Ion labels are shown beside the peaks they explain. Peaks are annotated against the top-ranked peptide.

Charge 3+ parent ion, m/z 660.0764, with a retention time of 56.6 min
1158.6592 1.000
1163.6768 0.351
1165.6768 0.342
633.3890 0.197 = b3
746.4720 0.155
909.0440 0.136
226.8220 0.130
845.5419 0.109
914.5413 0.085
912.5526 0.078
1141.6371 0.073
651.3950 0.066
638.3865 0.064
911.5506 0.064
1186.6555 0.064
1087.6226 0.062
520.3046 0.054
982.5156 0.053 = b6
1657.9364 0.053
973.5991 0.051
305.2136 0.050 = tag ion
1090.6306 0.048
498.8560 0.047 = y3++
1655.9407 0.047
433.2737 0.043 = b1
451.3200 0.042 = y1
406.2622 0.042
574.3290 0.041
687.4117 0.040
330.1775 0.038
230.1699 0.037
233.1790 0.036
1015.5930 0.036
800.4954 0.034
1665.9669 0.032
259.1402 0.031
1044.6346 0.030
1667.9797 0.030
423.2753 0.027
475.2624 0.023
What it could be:
- [TMTpro]-QTVYADIK[TMTpro]K[TMTpro], probability 90%
Modifications: a TMTpro tag on the N-terminus, a TMTpro tag on K8 and a TMTpro tag on K9; Elemental formula: C72[13C]21H155N15[15N]6O24; Calculated monoisotopic mass: 1977.2080 Da; Error: -0.3 ppm; Intensity explained: 11%; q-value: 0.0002; Species: Bdellovibrio bacteriovorus

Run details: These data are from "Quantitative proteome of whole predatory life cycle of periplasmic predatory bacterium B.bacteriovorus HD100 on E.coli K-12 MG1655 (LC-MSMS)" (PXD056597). The material is from Bdellovibrio bacteriovorus HD100. Experimental condition: strain: HD100 and K-12 MG1655; material: cell pellet; genotype: wild type; medium: Ca/HEPES buffer. Digest: trypsin. Mass spectrometer used: Orbitrap Fusion Lumos.